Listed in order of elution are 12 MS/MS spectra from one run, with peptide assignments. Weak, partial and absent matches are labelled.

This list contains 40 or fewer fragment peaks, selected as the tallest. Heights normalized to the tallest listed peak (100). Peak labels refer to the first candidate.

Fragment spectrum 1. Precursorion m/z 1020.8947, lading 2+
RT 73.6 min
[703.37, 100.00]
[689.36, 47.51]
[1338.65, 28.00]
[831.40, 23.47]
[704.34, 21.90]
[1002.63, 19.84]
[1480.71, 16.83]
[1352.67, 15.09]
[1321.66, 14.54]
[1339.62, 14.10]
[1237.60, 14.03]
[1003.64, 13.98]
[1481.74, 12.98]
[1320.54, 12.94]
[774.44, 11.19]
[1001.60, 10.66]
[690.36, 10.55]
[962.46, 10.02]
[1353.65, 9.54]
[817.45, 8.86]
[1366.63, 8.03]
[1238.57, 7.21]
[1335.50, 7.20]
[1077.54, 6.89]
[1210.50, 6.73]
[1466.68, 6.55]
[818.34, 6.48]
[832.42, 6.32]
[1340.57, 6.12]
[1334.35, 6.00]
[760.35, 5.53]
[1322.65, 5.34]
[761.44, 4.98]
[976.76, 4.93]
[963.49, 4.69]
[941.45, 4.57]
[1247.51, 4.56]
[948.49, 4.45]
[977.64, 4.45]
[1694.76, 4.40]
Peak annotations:
703.37 y(5)
774.44 y(6) +A
831.40 y(7) +G
962.46 y(8) +M
1077.54 y(9) +D
1237.60 y(10) +C[Carbamidomethyl]
1366.63 y(11) +E
1480.71 y(12) +N
1694.76 y(14) +DV
1210.50 b(10)
1338.65 b(12) +GA
1320.54 b(12)-H2O
704.34 y(5) M+1
832.42 y(7) M+1
963.49 y(8) M+1
1238.57 y(10) M+1
1339.62 b(12) M+1
1481.74 y(12) M+1
Peptide: SC[Carbamidomethyl]VDVNEC[Carbamidomethyl]DMGAPC[Propionamide]EQR
Confidence: 70%
Other contenders: none in contention

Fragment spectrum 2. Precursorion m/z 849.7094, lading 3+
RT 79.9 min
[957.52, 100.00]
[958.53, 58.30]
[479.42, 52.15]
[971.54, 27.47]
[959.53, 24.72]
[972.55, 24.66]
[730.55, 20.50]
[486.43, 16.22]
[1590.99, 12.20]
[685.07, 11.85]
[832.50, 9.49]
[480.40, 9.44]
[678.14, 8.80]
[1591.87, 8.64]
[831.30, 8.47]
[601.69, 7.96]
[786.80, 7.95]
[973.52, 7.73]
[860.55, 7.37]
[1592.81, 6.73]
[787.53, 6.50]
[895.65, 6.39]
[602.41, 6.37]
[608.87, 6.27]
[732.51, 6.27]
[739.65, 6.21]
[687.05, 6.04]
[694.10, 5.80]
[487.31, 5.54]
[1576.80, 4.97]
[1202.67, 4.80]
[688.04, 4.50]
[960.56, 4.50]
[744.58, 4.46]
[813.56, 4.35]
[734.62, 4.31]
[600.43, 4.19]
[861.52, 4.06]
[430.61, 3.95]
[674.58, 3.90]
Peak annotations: nothing assigned
Peptide: unidentified

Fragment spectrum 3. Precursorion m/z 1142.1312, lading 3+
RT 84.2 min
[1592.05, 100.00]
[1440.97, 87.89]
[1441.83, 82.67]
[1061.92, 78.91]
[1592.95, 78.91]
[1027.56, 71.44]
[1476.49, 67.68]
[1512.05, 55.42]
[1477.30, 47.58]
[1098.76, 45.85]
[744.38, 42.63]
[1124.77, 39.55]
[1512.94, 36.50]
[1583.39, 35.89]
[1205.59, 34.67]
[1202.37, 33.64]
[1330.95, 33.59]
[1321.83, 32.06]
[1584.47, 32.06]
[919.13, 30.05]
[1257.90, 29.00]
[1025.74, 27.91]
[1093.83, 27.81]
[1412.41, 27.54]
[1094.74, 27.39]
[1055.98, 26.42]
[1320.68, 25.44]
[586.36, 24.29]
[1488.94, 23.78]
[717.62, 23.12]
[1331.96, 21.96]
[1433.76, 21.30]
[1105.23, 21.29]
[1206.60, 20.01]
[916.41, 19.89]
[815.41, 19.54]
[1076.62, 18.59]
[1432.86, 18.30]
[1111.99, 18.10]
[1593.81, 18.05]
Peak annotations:
586.36 y(4)
744.38 y(6) +GT
815.41 y(7) +A
916.41 y(8) +T
1076.62 y(9) +C[Carbamidomethyl]
1205.59 y(10) +E
1320.68 y(11) +D
1433.76 y(12) +I
717.62 y(12)++
919.13 y(15)++ +C[Carbamidomethyl]QD
1025.74 y(17)++ +N[Deamidated]V
1202.37 y(20)++ +SEH
1330.95 y(22)++ +EQ
1412.41 y(23)++ +Y
1440.97 y(24)++ +G
1476.49 y(25)++ +A
1512.05 y(26)++ +A
1592.05 y(27)++ +C[Carbamidomethyl]
1061.92 y(27)+++
1488.94 b(26)++
1257.90 y(21)-H2O++ or y(21)-NH3++
1206.60 y(10) M+1
Peptide: IQC[Carbamidomethyl]AAGYEQSEHN[Deamidated]VC[Carbamidomethyl]QDIDEC[Carbamidomethyl]TAGTHNC[Carbamidomethyl]R
Confidence: 65%
Other contenders: IQC[Carbamidomethyl]AAGYEQSEHNVC[Carbamidomethyl]Q[Deamidated]DIDEC[Carbamidomethyl]TAGTHNC[Carbamidomethyl]R (prob. 15%); IQC[Carbamidomethyl]AAGYEQ[Deamidated]SEHNVC[Carbamidomethyl]QDIDEC[Carbamidomethyl]TAGTHNC[Carbamidomethyl]R (prob. 10%)
Too few site-determining ions to place the modification firmly.

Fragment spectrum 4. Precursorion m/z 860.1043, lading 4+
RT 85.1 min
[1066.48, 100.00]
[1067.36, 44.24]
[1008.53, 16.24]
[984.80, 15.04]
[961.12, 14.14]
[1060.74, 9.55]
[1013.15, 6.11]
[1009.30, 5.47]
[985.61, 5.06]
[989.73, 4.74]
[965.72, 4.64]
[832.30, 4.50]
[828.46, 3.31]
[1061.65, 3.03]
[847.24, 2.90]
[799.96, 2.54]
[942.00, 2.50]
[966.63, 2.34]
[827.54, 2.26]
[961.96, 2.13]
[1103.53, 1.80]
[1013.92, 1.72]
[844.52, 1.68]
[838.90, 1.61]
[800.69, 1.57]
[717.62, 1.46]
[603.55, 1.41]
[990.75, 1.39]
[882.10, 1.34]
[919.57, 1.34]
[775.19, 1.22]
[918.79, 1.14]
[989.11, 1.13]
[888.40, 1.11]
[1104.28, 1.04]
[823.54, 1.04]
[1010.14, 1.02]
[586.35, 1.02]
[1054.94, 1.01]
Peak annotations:
942.00 y(23)+++
961.12 y(24)+++ +G
984.80 y(25)+++ +A
1008.53 y(26)+++ +A
1066.48 y(27)+++ +C[Propionamide]
Peptide: IQC[Propionamide]AAGYEQSEHNVC[Carbamidomethyl]QDIDEC[Carbamidomethyl]TAGTHNC[Carbamidomethyl]R
Confidence: 30%
Other contenders: none in contention

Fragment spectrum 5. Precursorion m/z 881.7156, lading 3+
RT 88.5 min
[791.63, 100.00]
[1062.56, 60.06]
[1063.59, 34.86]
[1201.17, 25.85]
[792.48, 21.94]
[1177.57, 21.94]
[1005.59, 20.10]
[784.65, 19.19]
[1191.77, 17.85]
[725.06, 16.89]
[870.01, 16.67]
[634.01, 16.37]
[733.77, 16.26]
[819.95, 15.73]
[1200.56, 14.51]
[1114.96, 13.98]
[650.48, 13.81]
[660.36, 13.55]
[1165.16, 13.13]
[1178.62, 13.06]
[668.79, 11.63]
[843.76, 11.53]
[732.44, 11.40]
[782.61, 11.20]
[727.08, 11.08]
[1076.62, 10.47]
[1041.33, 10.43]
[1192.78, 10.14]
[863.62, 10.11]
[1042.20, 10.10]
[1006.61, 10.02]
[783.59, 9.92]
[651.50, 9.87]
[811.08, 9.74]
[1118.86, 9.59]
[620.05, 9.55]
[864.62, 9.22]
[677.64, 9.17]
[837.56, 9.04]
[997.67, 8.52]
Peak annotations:
650.48 y(5)
1005.59 y(8) +PEE
1062.56 y(9) +G
1177.57 y(10) +D
1041.33 y(18)++
1165.16 y(20)++ +TF
1200.56 y(21)++ +A
843.76 y(22)+++ +K
634.01 b(11)++
677.64 b(12)++ +S
791.63 b(14)++ +LD
819.95 b(15)++ +G
997.67 b(18)++ +PEE
1118.86 b(20)++ +IE
725.06 b(13)-H2O++
782.61 b(14)-H2O++
1006.61 y(8) M+1
1063.59 y(9) M+1
1178.62 y(10) M+1
Peptide: DKATFGC[Propionamide]HDGYSLDGPEEIEC[Carbamidomethyl]TK
Confidence: 65%
Other contenders: none in contention

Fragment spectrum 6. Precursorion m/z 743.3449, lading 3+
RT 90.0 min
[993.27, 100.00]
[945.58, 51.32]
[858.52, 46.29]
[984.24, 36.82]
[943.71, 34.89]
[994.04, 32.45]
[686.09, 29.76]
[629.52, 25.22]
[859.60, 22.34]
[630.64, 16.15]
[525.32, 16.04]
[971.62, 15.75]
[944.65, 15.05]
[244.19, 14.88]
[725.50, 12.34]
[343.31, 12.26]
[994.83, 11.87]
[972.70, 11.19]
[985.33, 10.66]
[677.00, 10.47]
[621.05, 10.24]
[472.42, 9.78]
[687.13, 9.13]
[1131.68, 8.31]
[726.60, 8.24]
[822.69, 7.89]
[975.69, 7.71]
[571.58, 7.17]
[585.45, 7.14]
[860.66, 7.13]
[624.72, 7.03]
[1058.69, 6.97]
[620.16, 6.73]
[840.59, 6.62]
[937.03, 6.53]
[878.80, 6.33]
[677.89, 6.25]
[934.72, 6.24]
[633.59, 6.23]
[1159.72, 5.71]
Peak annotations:
244.19 y(2) +PK
343.31 y(3) +V
472.42 y(4) +E
585.45 y(5) +I
858.52 y(8) +DGT
971.62 y(9) +I
1131.68 y(10) +C[Carbamidomethyl]
629.52 b(10)++
686.09 b(11)++ +I
822.69 b(14)++ +DGT
878.80 b(15)++ +I
943.71 b(16)++ +E
993.27 b(17)++ +V
725.50 y(7)-H2O
840.59 y(8)-H2O
677.00 b(11)-H2O++
984.24 b(17)-H2O++
859.60 y(8) M+1
972.70 y(9) M+1
Peptide: KC[Carbamidomethyl]SYTED[Methyl]AQC[Carbamidomethyl]IDGTIEVPK
Confidence: 40%
Other contenders: KC[Carbamidomethyl]SYTE[Methyl]DAQC[Carbamidomethyl]IDGTIEVPK (prob. 35%); K[Methyl]C[Carbamidomethyl]SYTEDAQC[Carbamidomethyl]IDGTIEVPK (prob. 10%)
Too few site-determining ions to place the modification firmly.

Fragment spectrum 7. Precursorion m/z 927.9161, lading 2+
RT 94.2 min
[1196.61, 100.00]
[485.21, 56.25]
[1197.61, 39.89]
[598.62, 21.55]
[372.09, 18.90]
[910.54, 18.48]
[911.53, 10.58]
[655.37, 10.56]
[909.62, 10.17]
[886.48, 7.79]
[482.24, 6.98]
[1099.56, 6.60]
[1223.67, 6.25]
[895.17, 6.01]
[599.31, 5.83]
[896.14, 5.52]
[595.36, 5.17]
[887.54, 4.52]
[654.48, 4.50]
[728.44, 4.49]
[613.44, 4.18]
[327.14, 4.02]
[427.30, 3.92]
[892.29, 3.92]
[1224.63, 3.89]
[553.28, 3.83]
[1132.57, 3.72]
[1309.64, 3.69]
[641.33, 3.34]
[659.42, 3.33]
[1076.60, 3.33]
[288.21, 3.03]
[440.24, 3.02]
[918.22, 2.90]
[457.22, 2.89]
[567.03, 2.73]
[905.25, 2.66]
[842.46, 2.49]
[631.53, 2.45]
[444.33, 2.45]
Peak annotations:
288.21 y(2) +LR
1099.56 y(8)
1196.61 y(9) +P
598.62 y(9)++
1309.64 y(10) +L
655.37 y(10)++
659.42 b(6)
641.33 b(6)-H2O
631.53 a(6)
728.44 a(7)
1197.61 y(9) M+1
Peptide: [Formyl]-ISETSLPPDM[Oxidation]YEC[Carbamidomethyl]LR
Confidence: 20%
Other contenders: ISETS[Formyl]LPPDM[Oxidation]YEC[Carbamidomethyl]LR (prob. 5%); IS[Formyl]ETSLPPDM[Oxidation]YEC[Carbamidomethyl]LR (prob. 5%)
Too few site-determining ions to place the modification firmly.

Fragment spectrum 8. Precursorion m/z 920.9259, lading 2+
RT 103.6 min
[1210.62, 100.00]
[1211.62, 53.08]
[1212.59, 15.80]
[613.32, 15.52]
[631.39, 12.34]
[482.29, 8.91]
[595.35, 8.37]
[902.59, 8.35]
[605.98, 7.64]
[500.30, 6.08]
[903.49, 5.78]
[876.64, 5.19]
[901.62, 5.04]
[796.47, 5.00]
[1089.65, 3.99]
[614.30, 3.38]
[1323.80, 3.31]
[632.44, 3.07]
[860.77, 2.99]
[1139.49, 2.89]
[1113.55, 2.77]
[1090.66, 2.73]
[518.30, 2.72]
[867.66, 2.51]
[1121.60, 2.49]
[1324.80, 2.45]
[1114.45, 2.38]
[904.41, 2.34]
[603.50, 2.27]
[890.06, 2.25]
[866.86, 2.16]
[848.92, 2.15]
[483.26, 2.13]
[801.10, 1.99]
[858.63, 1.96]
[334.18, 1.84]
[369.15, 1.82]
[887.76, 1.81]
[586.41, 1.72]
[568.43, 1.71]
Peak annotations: nothing assigned
Peptide: unidentified

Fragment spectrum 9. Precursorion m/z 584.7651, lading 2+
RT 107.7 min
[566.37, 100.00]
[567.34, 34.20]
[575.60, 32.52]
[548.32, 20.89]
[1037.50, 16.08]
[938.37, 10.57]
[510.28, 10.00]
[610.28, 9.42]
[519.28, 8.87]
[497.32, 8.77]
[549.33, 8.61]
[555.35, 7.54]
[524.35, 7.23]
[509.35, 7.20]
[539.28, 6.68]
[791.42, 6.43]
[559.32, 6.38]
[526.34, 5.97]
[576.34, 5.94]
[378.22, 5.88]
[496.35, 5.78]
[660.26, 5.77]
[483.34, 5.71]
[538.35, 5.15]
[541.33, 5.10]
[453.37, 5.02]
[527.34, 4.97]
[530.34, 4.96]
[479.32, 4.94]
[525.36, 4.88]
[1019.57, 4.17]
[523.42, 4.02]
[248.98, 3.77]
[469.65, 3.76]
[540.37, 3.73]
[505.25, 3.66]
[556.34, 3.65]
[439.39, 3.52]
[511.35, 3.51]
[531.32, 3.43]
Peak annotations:
378.22 y(3) +M[Oxidation]VL
509.35 y(4) +M
610.28 y(5) +T
559.32 b(5)
660.26 b(6) +T
791.42 b(7) +M
938.37 b(8) +M[Oxidation]
1037.50 b(9) +V
541.33 b(5)-H2O
1019.57 b(9)-H2O
575.60 precursor-H2O++
Peptide: DLDSQTMM[Oxidation]VL
Confidence: 95%
Other contenders: none in contention

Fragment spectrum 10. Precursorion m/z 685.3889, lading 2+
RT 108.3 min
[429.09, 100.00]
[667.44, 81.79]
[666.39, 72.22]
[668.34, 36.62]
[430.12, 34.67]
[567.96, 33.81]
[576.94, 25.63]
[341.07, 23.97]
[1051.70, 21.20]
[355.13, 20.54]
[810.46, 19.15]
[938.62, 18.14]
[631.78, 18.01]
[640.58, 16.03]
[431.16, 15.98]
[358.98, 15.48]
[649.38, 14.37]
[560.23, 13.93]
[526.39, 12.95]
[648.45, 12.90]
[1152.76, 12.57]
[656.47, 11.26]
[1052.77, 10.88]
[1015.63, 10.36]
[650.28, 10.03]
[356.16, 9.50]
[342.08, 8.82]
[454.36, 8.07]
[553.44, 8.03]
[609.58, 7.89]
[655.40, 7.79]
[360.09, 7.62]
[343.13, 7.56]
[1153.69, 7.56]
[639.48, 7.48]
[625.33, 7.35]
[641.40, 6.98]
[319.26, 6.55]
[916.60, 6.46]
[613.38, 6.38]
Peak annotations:
319.26 y(3) +TQA
560.23 y(5) +QL
916.60 y(8) +DQI
1015.63 y(9) +V
454.36 b(5)
810.46 b(8) +DQI
938.62 b(9) +Q
1051.70 b(10) +L
1152.76 b(11) +T
655.40 y(6)-H2O
656.47 y(6)-NH3
1052.77 b(10) M+1
1153.69 b(11) M+1
Peptide: IIGAVDQIQLTQA
Confidence: 99%
Other contenders: none in contention

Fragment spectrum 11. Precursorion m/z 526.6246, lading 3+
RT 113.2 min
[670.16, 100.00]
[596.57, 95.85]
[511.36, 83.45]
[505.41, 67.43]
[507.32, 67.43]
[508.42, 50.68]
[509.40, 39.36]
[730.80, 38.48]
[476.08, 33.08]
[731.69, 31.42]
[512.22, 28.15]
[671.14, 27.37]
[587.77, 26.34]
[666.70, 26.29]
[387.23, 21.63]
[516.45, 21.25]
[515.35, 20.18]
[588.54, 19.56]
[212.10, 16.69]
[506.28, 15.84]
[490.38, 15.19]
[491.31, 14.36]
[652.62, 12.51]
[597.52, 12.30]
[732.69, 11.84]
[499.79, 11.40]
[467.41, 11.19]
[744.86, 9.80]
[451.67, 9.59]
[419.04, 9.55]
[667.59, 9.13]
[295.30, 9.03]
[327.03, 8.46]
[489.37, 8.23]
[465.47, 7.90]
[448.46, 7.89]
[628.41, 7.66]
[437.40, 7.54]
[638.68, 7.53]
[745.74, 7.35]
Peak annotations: nothing assigned
Peptide: no confident match

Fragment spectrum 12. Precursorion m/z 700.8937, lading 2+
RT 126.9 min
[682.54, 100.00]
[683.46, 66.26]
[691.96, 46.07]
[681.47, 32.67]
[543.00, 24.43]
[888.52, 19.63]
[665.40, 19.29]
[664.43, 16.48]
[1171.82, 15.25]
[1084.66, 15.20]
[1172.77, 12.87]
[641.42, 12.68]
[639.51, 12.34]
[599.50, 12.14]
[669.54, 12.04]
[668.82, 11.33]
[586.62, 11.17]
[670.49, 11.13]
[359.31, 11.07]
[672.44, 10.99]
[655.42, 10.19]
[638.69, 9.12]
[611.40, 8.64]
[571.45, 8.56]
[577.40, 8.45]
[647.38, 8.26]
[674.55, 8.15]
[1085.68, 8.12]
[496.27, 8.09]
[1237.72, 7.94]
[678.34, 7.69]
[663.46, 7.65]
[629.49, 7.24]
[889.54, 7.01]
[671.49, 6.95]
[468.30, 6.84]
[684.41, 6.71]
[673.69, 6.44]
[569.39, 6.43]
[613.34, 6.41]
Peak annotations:
359.31 y(3) +LVK
571.45 y(5) +LV
888.52 y(8) +S[Formyl]AM
1084.66 y(10) +PV
543.00 y(10)++
1171.82 y(11) +S
586.62 y(11)++
577.40 y(11)-H2O++
496.27 b(5)-NH3
681.47 b(7)-H2O
1237.72 b(12)-NH3
691.96 precursor-H2O++
889.54 y(8) M+1
1085.68 y(10) M+1
1172.77 y(11) M+1
Peptide: QTSPVS[Formyl]AMLVLVK
Confidence: 40%
Other contenders: none in contention

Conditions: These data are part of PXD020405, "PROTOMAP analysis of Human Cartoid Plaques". The material is from Homo sapiens. The study compares the proteome of ruptured (ulcerated) regions of human carotid atherosclerotic plaques with stable plaque tissue from the same specimens, using the PROTOMAP approach. The sample: material: carotid atherosclerotic plaque tissue; clinical group: carotid atherosclerosis; method: SDS-PAGE in-gel tryptic digest, label-free LC-MS/MS; fraction: gel band 9. Protease: trypsin. Fragmented using CID. Fragment tolerance: 0.5 m/z.